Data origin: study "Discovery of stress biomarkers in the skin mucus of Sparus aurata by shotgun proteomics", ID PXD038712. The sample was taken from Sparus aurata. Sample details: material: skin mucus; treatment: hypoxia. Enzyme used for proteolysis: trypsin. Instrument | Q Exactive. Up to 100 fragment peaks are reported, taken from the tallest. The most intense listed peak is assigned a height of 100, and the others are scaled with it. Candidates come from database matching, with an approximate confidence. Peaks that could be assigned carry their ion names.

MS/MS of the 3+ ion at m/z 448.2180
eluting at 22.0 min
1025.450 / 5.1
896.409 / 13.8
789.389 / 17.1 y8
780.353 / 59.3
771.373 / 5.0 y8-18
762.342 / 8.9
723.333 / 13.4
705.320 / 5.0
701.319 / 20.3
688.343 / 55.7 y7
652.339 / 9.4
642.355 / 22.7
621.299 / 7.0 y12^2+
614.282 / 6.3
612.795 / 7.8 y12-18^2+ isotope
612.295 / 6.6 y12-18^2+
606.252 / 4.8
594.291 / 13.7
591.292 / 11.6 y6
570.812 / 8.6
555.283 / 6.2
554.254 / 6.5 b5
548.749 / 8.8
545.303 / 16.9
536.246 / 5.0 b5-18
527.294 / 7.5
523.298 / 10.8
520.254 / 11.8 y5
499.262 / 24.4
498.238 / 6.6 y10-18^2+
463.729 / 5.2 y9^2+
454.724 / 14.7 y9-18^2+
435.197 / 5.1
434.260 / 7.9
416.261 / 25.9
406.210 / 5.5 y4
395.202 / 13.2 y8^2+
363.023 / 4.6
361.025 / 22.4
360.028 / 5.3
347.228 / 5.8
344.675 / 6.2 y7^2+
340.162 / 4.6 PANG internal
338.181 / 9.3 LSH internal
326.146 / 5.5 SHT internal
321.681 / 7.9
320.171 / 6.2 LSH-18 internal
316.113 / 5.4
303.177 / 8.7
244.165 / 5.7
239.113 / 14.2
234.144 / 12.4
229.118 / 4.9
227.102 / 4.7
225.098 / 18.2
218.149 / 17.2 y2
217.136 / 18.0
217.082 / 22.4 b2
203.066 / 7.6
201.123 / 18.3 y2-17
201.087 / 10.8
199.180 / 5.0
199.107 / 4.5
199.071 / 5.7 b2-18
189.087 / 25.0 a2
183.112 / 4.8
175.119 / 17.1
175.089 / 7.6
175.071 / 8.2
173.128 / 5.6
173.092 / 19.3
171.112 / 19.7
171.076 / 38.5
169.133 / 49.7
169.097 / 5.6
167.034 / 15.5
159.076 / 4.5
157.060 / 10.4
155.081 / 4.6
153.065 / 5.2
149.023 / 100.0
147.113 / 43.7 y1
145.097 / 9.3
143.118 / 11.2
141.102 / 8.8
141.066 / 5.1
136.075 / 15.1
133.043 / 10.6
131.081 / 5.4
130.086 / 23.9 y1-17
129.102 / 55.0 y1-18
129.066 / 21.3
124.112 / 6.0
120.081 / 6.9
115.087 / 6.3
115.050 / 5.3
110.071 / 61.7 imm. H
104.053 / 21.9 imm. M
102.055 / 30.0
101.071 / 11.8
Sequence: TDLSHTPANGMAK [0.99]
Chemical formula: C55H91N17O20S; Theoretical neutral mass: 1341.6347 Da; Mass error: -1.9 ppm; Matched intensity: 35%; Bond coverage: 10 of 12; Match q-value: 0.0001; From protein: E1 ubiquitin-activating enzyme (uba1, A0A671UQN0); Protein's organism: Sparus aurata; Neutral mass: 1341.632 Da